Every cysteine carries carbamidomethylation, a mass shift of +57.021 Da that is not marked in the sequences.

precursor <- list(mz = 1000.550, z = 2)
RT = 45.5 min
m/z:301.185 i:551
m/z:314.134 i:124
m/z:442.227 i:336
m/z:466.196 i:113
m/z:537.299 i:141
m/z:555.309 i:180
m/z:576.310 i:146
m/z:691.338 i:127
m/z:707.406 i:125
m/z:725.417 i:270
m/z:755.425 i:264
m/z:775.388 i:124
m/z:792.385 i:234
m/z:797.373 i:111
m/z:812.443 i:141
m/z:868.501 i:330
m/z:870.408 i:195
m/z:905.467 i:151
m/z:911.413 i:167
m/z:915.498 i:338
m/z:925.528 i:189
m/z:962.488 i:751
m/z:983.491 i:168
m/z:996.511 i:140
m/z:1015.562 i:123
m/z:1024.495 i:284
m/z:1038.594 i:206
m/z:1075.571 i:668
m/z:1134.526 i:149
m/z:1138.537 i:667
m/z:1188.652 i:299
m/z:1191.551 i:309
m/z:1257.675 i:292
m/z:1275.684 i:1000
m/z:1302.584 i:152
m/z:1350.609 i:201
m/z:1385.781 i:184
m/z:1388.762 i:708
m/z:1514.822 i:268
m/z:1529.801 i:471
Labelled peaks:
mz,ion
1275.684,y12
962.488,y9
1388.762,y13
1075.571,y10
301.185,y3
915.498,y17++
442.227,internal-PTDK
1188.652,y11
1257.675,y12-H2O
725.417,b7
792.385,y7
925.528,b9
555.309,internal-PTDKL
905.467,y8
576.310,y5
812.443,b8
691.338,y6
707.406,b7-H2O
314.134,internal-PTD
Sequences that fit: {"VAPTDKLSILGLTDFQPGK": "99%"}
Formula: C91H150N22O28
Theoretical neutral mass: 1999.0990 Da
Share of listed intensity explained: 58%
Cleavages seen: 11 of 18
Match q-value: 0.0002
Measured neutral mass: 1999.085 Da

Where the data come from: Species: Polytomella sp. SAG 198.80. Sample conditions: strain: SAG 198.80; material: cells; medium: HAP medium with acetate (1 gC/L); time: exponential growth phase. Protein cleavage by trypsin. Note that the instrument was Q Exactive HF.